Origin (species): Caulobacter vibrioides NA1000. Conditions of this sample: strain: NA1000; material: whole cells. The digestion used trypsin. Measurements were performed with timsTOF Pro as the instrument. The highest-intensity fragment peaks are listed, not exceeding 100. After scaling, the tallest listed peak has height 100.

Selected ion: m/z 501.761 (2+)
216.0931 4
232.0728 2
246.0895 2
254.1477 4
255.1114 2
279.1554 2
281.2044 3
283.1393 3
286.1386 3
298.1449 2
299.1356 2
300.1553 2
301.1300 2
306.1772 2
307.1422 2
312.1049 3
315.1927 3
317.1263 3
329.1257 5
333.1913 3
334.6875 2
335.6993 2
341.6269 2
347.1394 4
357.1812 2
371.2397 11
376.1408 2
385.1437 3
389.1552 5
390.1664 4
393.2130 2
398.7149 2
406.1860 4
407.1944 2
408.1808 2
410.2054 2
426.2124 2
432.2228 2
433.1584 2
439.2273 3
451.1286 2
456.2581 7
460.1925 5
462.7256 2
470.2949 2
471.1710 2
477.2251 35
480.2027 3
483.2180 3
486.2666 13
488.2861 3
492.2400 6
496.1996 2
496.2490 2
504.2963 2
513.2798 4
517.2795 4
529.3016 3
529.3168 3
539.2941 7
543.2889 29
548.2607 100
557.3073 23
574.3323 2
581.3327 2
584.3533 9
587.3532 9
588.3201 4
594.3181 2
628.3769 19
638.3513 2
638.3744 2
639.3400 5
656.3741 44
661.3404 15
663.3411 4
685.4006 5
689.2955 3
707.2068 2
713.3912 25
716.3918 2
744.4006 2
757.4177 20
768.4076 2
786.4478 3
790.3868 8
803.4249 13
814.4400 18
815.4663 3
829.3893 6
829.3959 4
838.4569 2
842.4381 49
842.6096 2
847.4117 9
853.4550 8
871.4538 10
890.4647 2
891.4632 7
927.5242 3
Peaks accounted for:
y3: 371.2397
y4: 486.2666
y5: 543.2889
y6: 656.3741
y7: 757.4177
y8: 871.4538
b2: 246.0895
b3: 347.1394
y6-H2O: 638.3513
y6-NH3: 639.3400
y8-H2O: 853.4550
b3-H2O: 329.1257
int LGD: 286.1386
Potential peptides: {"MNTLGDVPR": "fairly confident, 90%"}
Intensity explained: 22%; Cleavages seen: 6 of 8; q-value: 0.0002; From protein: 3-methylmercaptopropionyl-CoA ligase (CCNA_01017, A0A0H3C6Y6); Residues: 10-18; Protein's organism: Caulobacter vibrioides
Probably mixed in: LRGETVGEIAAC(cam)AR/3 at m/z 501.60, with y3 406.1860, b4 456.2581, y4 477.2251, y5 548.2607, b5 557.3073, y6 661.3404, b7 713.3912, y7 790.3868, b8 842.4381, y8 847.4117